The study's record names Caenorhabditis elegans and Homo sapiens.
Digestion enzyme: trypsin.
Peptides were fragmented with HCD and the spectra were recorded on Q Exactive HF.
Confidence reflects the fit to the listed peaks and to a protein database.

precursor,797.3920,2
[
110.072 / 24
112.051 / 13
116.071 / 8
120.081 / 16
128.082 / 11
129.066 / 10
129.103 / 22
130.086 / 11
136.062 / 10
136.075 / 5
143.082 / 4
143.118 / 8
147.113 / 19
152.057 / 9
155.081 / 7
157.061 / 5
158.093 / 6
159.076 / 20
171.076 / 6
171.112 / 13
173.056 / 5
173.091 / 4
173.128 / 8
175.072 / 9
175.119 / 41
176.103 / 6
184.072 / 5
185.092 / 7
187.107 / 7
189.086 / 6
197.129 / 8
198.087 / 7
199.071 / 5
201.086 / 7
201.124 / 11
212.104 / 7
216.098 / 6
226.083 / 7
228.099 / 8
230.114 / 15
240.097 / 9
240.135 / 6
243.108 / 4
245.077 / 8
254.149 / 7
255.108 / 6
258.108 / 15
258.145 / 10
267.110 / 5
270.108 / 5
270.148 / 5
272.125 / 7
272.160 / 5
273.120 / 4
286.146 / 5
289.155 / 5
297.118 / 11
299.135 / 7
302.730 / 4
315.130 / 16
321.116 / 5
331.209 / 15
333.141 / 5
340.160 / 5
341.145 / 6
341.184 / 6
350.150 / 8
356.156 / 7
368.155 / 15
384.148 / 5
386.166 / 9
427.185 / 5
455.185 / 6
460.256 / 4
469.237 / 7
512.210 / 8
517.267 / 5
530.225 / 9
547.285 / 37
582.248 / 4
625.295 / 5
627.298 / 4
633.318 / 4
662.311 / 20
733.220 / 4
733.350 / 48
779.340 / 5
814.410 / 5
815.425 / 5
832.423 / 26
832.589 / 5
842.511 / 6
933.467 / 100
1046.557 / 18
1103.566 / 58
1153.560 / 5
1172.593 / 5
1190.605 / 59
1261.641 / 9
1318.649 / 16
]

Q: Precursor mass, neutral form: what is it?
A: 1592.769 Da. Working: subtract the proton mass 1.00728 from the m/z, then multiply by 2.

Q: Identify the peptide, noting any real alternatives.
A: SSTGASGITVADSEGVR
Estimated probability: 0.99

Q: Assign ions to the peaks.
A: 129.066 -> int GA, 143.118 -> int GI-CO, 157.061 -> b2-H2O, 158.093 -> y1-NH3, 159.076 -> int TG, 171.076 -> int ST-H2O, 171.112 -> int GI, 173.128 -> int TV-CO, 175.072 -> b2, 175.119 -> y1, 189.086 -> int ST, 198.087 -> int GAS-H2O, 201.124 -> int TV, 212.104 -> int TGA-H2O, 216.098 -> int GAS, 230.114 -> int TGA, 240.135 -> int SGI-H2O, 254.149 -> int GIT-H2O, 258.108 -> b3-H2O, 258.145 -> int SGI, 272.160 -> int GIT, 273.120 -> int GASG, 315.130 -> b4-H2O, 331.209 -> y3, 333.141 -> b4, 386.166 -> b5-H2O, 460.256 -> y4, 530.225 -> b7-H2O, 547.285 -> y5, 662.311 -> y6, 733.350 -> y7, 814.410 -> y8-H2O, 832.423 -> y8, 933.467 -> y9, 1046.557 -> y10, 1103.566 -> y11, 1172.593 -> y12-H2O, 1190.605 -> y12, 1261.641 -> y13, 1318.649 -> y14

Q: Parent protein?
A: Late endosomal/lysosomal adaptor and MAPK and MTOR activator 5 (lmtr-5, O17268, Caenorhabditis elegans), residues 14 to 30.

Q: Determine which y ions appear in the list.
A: y1, y3, y4, y5, y6, y7, y8, y9, y10, y11, y12, y13 and y14.

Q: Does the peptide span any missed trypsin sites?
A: Zero.

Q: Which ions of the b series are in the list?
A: b2 and b4.